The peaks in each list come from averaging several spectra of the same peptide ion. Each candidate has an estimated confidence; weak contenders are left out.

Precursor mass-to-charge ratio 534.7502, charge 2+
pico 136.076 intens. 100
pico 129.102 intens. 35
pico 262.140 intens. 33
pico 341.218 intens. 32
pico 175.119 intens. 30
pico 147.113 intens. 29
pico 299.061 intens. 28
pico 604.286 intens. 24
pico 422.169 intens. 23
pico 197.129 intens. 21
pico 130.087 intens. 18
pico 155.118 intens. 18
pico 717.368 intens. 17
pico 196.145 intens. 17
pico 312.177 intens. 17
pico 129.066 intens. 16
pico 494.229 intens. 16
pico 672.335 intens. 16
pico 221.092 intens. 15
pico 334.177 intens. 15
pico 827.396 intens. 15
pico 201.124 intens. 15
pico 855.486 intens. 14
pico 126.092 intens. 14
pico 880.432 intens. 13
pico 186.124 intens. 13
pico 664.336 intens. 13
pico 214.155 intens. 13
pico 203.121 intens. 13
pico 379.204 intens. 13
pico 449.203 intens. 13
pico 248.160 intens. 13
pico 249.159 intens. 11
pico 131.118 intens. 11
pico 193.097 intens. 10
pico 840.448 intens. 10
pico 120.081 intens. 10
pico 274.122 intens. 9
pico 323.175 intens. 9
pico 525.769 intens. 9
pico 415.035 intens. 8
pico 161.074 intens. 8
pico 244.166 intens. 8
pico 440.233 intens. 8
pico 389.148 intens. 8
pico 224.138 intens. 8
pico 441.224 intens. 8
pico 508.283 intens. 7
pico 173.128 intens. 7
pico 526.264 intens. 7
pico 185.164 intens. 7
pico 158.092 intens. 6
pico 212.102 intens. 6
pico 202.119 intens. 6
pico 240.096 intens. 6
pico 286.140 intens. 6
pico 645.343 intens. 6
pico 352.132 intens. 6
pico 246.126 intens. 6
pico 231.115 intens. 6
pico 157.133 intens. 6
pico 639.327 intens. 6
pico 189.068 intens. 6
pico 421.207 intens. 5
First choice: GMYLYEHR
Probability correct: 99%
Lower-ranked matches: none close
Modifications: none
Monoisotopic mass: 1067.4859 Da
Intensity explained: 26%
Bond coverage: 6 of 7
Fragment matches: 136.076 (Imm-Y); 158.092 (y1-NH3+); 161.074 (a2+); 175.119 (y1+); 189.068 (b2+); 312.177 (y2+); 352.132 (b3+); 441.224 (y3+); 604.286 (y4+); 717.368 (y5+); 880.432 (y6+)

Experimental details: The sample under study is from Escherichia coli. Ions fragmented via HCD.